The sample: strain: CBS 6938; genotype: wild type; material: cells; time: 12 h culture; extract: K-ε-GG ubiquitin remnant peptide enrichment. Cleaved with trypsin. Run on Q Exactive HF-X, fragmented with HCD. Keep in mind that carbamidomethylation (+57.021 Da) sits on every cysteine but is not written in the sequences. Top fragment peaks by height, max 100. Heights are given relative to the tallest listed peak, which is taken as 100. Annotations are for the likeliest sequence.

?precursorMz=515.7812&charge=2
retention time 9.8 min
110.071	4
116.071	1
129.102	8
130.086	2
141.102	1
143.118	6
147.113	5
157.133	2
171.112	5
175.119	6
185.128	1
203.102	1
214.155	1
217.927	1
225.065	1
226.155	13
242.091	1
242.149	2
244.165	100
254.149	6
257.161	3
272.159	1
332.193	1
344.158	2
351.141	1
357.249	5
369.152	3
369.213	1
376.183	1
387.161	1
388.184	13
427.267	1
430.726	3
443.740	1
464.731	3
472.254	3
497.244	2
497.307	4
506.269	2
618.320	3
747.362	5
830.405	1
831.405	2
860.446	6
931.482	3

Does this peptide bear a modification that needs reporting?
Yes, record a diglycine remnant of ubiquitin on K5.

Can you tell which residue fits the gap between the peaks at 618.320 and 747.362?
The residue mass of glutamate (E) is 129.043, which matches the gap of 129.042.

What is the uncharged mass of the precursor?
1029.548 Da = 2 × (m/z − 1.00728).

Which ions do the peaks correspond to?
129.102 (y1-18); 130.086 (y1-17); 143.118 (a2); 147.113 (y1); 171.112 (b2); 376.183 (y3); 430.726 (y6^2+); 618.320 (y4); 747.362 (y5); 860.446 (y6); 931.482 (y7)

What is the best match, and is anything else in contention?
VAIEK(gg)NDK
Posterior probability: 99%
Competing matches: none

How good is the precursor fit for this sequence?
Error +2.3 ppm vs. calculated m/z 515.7800.

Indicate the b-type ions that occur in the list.
b2.